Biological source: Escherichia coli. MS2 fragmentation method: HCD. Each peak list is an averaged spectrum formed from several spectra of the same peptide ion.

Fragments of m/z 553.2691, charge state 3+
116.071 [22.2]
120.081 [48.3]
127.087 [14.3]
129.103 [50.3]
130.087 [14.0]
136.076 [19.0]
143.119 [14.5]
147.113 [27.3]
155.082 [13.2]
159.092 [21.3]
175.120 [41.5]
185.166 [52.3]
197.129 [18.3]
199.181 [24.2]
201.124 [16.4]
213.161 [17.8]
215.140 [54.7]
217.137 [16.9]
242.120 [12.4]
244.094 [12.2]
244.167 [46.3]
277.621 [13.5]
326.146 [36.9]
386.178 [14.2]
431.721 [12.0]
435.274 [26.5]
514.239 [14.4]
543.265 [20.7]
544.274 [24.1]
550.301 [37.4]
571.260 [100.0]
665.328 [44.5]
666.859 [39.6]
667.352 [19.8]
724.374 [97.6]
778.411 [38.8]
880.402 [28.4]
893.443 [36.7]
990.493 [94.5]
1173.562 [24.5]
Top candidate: GGRDQGPPDLDDIFR (99%)
Modifications: none
Elemental formula: C70H108N22O25
From protein: Modulator of FtsH protease HflK (hflK, P0ABC7)
Position in protein: 32-46
Organism: Escherichia coli
Residues the ladder does not order: G1-D4, I13-F14
Identified fragments:
120.08: imm(F)
127.09: internal GP-28
155.08: internal GP
175.12: y1
244.09: internal DQ
277.62: b6-17(2+)
326.15: b7-17(2+)
386.18: b4
435.27: y3
514.24: b5
543.27: a6
544.27: y9(2+)
550.30: y4
571.26: b6
665.33: y5
778.41: y6
880.40: b9
893.44: y7
990.49: y8